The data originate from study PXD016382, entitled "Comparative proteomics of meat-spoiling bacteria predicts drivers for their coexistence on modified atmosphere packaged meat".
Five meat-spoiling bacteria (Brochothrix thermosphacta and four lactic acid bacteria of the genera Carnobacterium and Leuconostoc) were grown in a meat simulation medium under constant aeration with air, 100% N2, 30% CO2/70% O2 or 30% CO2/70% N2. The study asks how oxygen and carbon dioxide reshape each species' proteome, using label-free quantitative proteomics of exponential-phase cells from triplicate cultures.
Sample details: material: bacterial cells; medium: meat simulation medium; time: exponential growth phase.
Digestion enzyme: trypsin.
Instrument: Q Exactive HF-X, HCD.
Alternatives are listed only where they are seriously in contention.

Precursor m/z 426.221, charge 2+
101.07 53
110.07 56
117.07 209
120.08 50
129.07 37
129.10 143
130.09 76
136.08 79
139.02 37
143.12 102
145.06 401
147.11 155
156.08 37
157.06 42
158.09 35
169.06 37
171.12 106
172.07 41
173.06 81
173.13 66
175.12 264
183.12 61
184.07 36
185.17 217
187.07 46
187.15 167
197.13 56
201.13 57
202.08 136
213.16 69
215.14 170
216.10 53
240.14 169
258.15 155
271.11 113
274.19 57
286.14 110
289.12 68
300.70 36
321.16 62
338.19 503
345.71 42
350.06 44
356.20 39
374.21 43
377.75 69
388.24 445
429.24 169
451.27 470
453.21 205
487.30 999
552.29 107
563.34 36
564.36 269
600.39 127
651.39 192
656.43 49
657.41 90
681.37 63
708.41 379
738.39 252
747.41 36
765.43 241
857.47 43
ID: EGLVDYR - 0.99
Theoretical neutral mass: 850.4185 Da
Explained intensity: 15%
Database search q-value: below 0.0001
Neutral mass: 850.427 Da
Order taken from the database: E1-G2
Interpreted peaks: imm(Y) (136.08) | y1-NH3+ (158.09) | b2-H2O+ (169.06) | y1+ (175.12) | b2+ (187.07) | y2-NH3+ (321.16) | y2+ (338.19) | y3+ (453.21) | y4+ (552.29)